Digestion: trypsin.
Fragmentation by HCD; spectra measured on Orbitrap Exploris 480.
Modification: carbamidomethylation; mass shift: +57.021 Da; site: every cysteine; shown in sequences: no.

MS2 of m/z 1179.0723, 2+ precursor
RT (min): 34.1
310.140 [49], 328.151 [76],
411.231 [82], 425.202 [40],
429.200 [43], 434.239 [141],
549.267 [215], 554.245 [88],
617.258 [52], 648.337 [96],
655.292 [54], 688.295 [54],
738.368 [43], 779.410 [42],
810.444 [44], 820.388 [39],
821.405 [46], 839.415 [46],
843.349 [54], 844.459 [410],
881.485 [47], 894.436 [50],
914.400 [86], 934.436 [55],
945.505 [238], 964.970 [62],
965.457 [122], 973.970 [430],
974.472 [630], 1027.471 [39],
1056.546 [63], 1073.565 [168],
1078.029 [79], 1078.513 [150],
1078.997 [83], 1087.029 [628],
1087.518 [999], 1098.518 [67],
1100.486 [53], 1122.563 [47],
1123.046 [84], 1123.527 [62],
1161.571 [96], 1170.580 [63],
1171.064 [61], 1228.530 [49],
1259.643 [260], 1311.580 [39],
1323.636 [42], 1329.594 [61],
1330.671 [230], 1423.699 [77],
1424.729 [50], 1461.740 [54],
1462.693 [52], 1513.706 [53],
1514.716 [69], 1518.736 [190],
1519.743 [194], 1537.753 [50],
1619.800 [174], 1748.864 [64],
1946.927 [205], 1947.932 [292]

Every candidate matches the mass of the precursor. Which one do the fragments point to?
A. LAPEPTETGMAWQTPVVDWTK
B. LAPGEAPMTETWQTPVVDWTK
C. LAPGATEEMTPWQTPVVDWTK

It's A: LAPEPTETGMAWQTPVVDWTK.

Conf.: 99%
Annotation: 310.140 (internal-EPT-H2O), 328.151 (internal-EPT), 411.231 (b4), 425.202 (internal-PEPT), 429.200 (internal-PTET), 434.239 (y3), 549.267 (y4), 554.245 (internal-PEPTE), 617.258 (internal-PTETGM), 648.337 (y5), 655.292 (internal-PEPTET), 738.368 (b7), 821.405 (b8-H2O), 839.415 (b8), 844.459 (y7), 945.505 (y8), 964.970 (y17-H2O++), 965.457 (y17-NH3++), 973.970 (y17++), 974.472 (y17++ 13C), 1027.471 (b10), 1056.546 (y9-NH3), 1073.565 (y9), 1078.029 (y19-H2O++), 1078.513 (y19-NH3++), 1087.029 (y19++), 1098.518 (b11), 1170.580 (prec-NH3++), 1259.643 (y10), 1330.671 (y11), 1461.740 (y12), 1513.706 (b14), 1514.716 (b14 13C), 1518.736 (y13), 1519.743 (y13 13C), 1619.800 (y14), 1748.864 (y15), 1946.927 (y17), 1947.932 (y17 13C)